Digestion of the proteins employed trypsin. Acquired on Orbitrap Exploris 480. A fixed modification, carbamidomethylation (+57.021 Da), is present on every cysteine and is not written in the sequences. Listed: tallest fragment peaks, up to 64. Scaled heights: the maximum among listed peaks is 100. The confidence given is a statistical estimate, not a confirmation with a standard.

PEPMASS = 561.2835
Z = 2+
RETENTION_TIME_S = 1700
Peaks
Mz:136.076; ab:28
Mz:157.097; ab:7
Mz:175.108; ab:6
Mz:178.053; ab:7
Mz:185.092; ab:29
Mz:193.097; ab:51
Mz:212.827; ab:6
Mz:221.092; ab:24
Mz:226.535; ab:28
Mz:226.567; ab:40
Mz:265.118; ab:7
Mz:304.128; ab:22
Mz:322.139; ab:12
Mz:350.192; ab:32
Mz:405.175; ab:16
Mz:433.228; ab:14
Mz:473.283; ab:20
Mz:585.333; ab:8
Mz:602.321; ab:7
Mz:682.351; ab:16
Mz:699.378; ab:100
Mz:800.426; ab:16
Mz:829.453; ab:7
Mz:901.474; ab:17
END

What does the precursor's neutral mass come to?
The value is 1120.552 Da, the product of (m/z − 1.00728) and 2.

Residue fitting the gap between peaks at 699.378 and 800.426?
A residue mass of 101.048, that of threonine (T), matches the observed gap of 101.048.

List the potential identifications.
GYTTPEAIRN (0.99)

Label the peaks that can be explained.
y6 699.378, a2 193.097, y6^2 350.192, imm Y 136.076, b2 221.092, b3-18 304.128, y4 473.283, y8 901.474, y7 800.426, y6-17 682.351, b4-18 405.175, b3 322.139, y5 602.321, int(YT) 265.118

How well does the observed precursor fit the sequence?
Using the theoretical m/z of 561.2829, one obtains an error of +1.0 ppm.

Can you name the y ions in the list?
y4, y5, y6, y7 and y8.

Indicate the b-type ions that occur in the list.
b2 and b3.

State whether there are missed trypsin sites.
1: after R9.